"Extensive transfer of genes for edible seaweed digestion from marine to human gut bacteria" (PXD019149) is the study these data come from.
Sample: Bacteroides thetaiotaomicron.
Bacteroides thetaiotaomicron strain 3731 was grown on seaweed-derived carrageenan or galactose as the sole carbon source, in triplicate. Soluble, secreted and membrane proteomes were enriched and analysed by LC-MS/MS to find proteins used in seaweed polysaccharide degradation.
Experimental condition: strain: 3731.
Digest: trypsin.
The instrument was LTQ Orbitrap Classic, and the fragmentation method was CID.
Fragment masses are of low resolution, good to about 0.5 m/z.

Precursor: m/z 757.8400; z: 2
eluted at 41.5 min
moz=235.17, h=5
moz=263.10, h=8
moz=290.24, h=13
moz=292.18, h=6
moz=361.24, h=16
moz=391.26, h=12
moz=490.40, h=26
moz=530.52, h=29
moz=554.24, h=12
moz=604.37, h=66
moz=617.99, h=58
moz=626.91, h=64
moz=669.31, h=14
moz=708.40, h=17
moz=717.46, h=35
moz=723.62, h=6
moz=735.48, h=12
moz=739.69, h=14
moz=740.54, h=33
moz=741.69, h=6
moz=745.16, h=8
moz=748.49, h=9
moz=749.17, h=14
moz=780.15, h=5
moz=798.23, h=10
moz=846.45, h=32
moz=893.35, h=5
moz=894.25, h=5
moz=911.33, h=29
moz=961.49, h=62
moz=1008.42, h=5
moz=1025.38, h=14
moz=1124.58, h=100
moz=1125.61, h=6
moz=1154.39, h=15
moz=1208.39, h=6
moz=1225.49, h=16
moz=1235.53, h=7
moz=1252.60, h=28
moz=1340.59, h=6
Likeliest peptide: VYQYDELNEADR (0.99)
Elemental formula: C65H95N17O25
Share of listed intensity explained: 80%
Bond coverage: 11 of 11
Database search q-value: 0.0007
Protein match: Cytidine deaminase (cdd, A0AA46UG86)
Position in protein: 12-23
Observed mass: 1513.665 Da
Fragment annotation:
moz=235.17, h=5, assignment=a2
moz=263.10, h=8, assignment=b2
moz=290.24, h=13, assignment=y2
moz=292.18, h=6, assignment=unknown
moz=361.24, h=16, assignment=y3
moz=391.26, h=12, assignment=b3
moz=490.40, h=26, assignment=y4
moz=530.52, h=29, assignment=unknown
moz=554.24, h=12, assignment=b4
moz=604.37, h=66, assignment=y5
moz=617.99, h=58, assignment=y10-H2O²⁺
moz=626.91, h=64, assignment=y10²⁺
moz=669.31, h=14, assignment=b5
moz=708.40, h=17, assignment=y11²⁺
moz=717.46, h=35, assignment=y6
moz=723.62, h=6, assignment=unknown
moz=735.48, h=12, assignment=unknown
moz=739.69, h=14, assignment=unknown
moz=740.54, h=33, assignment=unknown
moz=741.69, h=6, assignment=unknown
moz=745.16, h=8, assignment=unknown
moz=748.49, h=9, assignment=unknown
moz=749.17, h=14, assignment=p-H2O²⁺
moz=780.15, h=5, assignment=unknown
moz=798.23, h=10, assignment=unknown
moz=846.45, h=32, assignment=y7
moz=893.35, h=5, assignment=b7-H2O
moz=894.25, h=5, assignment=unknown
moz=911.33, h=29, assignment=b7
moz=961.49, h=62, assignment=y8
moz=1008.42, h=5, assignment=b8-NH3
moz=1025.38, h=14, assignment=b8
moz=1124.58, h=100, assignment=y9
moz=1125.61, h=6, assignment=y9 13C
moz=1154.39, h=15, assignment=unknown
moz=1208.39, h=6, assignment=unknown
moz=1225.49, h=16, assignment=b10
moz=1235.53, h=7, assignment=y10-NH3
moz=1252.60, h=28, assignment=y10
moz=1340.59, h=6, assignment=b11